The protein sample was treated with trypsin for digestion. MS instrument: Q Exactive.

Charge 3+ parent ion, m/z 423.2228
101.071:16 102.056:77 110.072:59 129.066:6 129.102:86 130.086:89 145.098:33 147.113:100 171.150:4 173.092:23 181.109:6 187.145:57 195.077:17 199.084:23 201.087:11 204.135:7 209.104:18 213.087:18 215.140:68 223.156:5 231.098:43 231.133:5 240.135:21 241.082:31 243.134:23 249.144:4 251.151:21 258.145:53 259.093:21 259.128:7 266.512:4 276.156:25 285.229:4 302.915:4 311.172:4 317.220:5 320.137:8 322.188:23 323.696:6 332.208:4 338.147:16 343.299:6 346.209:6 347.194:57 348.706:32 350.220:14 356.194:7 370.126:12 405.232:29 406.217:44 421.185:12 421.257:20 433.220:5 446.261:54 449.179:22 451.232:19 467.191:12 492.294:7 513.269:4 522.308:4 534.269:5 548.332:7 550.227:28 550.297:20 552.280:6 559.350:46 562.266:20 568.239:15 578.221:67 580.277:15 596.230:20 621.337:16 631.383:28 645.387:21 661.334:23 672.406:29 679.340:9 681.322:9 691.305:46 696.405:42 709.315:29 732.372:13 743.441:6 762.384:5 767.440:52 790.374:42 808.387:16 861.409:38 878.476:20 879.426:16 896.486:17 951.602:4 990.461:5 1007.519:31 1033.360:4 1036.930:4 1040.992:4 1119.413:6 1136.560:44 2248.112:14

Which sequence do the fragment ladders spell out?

Precursor m/z = 423.2228, charge = 3+, neutral mass = 1266.647 Da.

Beginning at water plus a proton (19.018), read the y ions from the C-terminus:
y1 147.113: +128.095 = K
y2 276.156: +129.043 = E
y3 347.194: +71.038 = A
y4 446.261: +99.067 = V
y5 559.350: +113.089 = L/I
y6 696.405: +137.055 = H
y7 767.440: +71.035 = A
y8 896.486: +129.046 = E
From the last y ion to the intact peptide (MH+): 371.17 = an open gap

Series: b; read from: N-terminus; start: a proton (1.007):
b2 243.134: +242.127 = a gap that may be E + L/I, or K + N (this step gives no order)
b(n) 709.315: +466.181 = an open gap

Given the precursor mass, the b ion at 243.134 and the y ion at 896.486 break bonds that are 129.04 apart: E

Sequence with mass gaps: [242.127]EEAHLVAEK. Any L could be I.

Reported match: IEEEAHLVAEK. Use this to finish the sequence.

The gap of 242.127 is IE, calculated 242.127.
Calculated mass 1266.646 Da; observed 1266.647 Da.

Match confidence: very high
Peak labels: 147.113 is y1; 276.156 is y2; 347.194 is y3; 446.261 is y4; 559.350 is y5; 696.405 is y6; 348.706 is y6++; 767.440 is y7; 896.486 is y8; 513.269 is y9++; 243.134 is b2; 709.315 is b6; 129.102 is y1-H2O; 130.086 is y1-NH3; 258.145 is y2-H2O; 259.128 is y2-NH3; 878.476 is y8-H2O; 1007.519 is y9-H2O; 1136.560 is y10-H2O; 691.305 is b6-H2O; 215.140 is a2; 681.322 is a6; 320.137 is int EAH-H2O; 322.188 is int AHL; 338.147 is int EAH; 350.220 is int HLV; 421.257 is int AHLV; 451.232 is int EAHL; 467.191 is int EEAH; 102.056 is E immonium; 110.072 is H immonium